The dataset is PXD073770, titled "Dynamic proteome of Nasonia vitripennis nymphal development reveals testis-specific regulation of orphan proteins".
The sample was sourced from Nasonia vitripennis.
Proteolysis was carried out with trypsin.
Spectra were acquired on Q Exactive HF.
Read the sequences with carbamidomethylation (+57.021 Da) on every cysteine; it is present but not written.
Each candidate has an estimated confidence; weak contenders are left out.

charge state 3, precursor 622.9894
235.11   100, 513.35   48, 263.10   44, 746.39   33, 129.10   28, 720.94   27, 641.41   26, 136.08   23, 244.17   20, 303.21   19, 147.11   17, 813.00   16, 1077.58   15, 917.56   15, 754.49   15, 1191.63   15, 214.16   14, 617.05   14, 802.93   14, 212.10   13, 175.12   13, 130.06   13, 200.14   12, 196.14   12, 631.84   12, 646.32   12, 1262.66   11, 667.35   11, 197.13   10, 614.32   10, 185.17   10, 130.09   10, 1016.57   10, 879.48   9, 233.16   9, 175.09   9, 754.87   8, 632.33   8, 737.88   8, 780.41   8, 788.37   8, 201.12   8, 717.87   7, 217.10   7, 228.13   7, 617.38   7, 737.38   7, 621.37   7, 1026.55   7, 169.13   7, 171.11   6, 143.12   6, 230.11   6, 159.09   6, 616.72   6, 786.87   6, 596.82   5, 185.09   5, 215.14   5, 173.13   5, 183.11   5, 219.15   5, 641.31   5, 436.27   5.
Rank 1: DFIGTAANCYIQPLRK (very strong, 99%)
Monoisotopic mass: 1865.9458 Da; Precursor error: +0.3 ppm; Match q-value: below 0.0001; Observed mass: 1865.946 Da
Peak labels: 235.11 a2, 513.35 y4, 263.10 b2, 746.39 y13^2, 129.10 y1-H2O, 641.41 y5, 136.08 immonium Y, 303.21 y2, 147.11 y1, 1077.58 y8, 917.56 y7, 754.49 y6, 1191.63 y9, 802.93 y14^2, 212.10 int GTA-H2O, 200.14 y3-NH3^2, 631.84 y10^2, 1262.66 y10, 667.35 y11^2, 130.09 y1-NH3, 737.88 y13-NH3^2, 717.87 y12^2, 737.38 y13-H2O^2, 171.11 int IG, 143.12 int IG-CO, 230.11 int GTA